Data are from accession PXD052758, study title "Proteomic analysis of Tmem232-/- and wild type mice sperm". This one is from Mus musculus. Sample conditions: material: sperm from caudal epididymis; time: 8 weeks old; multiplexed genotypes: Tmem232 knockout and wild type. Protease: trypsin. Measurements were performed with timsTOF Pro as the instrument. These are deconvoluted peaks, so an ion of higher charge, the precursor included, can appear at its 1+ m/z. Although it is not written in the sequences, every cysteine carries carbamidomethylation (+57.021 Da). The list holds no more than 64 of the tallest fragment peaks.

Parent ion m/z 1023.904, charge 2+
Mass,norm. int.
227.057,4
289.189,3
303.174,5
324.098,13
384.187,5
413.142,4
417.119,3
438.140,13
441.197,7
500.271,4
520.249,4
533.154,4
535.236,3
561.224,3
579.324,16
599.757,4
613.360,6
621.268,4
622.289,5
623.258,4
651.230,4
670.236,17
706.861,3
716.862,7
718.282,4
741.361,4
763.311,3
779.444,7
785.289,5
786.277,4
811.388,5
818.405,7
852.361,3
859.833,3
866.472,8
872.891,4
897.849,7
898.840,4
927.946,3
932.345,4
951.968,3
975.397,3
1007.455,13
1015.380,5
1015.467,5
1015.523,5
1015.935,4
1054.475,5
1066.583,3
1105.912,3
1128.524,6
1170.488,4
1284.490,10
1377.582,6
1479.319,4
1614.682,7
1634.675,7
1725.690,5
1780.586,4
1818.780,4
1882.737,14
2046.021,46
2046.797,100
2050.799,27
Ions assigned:
413.14	y3
670.24	y5
1284.49	y10
324.10	b2
438.14	b3
763.31	b6
1377.58	b11
1634.68	b13
897.85	b14++
623.26	b10-NH3++
932.35	b15-H2O++
1015.38	parent-NH3++
2046.80	parent
Top hit: YCNPDLDLRDDPCCSF - 0.60; or something unlisted - 0.40
Neutral mass: 2045.793 Da